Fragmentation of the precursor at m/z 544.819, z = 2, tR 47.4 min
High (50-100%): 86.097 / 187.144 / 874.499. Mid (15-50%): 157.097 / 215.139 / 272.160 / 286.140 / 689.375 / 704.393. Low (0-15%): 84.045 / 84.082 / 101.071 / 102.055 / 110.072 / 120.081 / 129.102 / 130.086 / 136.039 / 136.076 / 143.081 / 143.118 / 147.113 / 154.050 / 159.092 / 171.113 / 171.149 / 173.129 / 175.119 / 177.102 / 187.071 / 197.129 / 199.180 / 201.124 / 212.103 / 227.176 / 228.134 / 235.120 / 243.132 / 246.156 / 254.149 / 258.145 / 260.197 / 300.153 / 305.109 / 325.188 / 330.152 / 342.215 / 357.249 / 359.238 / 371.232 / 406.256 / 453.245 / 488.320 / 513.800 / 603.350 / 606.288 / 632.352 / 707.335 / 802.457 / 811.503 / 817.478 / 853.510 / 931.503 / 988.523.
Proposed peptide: TLGITDSLIR
Probability: 99%
PTMs: none
Molecular formula: C47H85N13O16
Calculated monoisotopic mass: 1087.6237 Da
Observed mass: 1087.623 Da
Stretches of unproven order: T1-L2, S7-I9
Identified fragments:
ion	m/z
Imm-L/I	86.10
int. LG-CO	143.12
int. LG	171.11
int. SL-CO	173.13
y1	175.12
a2	187.14
b2-H2O	197.13
int. LI-CO	199.18
int. SL	201.12
b2	215.14
int. LI	227.18
b3-H2O	254.15
b3	272.16
y4	488.32
y5	603.35
y6	704.39
y7	817.48
y8	874.50
Probably mixed in: VGEIGSWLAR, 2+, precursor 544.30. Ions: b2 157.10, y2 246.16, b3 286.14, y3 359.24, y5 632.35, y6 689.38, y7 802.46, y8 931.50, y9 988.52

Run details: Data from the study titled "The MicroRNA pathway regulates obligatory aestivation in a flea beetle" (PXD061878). The origin of the sample is Psylliodes chrysocephalus. Conditions of this sample: material: whole body, adult females (pool of 4). Digestion enzyme: trypsin. For these measurements the instrument was Q Exactive and fragmentation was done by HCD.